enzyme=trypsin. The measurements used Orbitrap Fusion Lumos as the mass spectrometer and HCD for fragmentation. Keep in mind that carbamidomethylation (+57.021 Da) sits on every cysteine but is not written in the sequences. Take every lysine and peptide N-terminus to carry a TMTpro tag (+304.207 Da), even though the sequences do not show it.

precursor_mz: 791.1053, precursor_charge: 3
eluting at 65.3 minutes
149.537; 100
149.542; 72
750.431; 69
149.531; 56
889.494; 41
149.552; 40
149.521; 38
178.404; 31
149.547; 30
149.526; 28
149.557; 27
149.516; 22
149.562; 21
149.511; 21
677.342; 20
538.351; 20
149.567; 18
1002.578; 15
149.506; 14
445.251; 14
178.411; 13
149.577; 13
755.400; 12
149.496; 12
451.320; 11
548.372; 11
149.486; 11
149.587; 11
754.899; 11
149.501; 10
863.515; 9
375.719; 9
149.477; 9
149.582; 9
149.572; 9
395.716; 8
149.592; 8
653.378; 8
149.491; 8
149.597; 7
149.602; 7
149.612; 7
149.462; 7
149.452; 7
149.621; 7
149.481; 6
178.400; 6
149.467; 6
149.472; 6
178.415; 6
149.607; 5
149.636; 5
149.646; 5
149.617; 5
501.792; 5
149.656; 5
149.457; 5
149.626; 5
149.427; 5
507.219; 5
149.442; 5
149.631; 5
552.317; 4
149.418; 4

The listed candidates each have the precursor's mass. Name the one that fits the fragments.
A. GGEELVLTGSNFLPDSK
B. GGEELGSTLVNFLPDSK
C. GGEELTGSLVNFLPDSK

GGEELVLTGSNFLPDSK, labeled A.

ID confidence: high, 99%
Assigned peaks:
- 375.719: y4^2
- 451.320: y1
- 538.351: y2
- 653.378: y3
- 677.342: b4
- 750.431: y4
- 863.515: y5
- 889.494: b6
- 1002.578: b7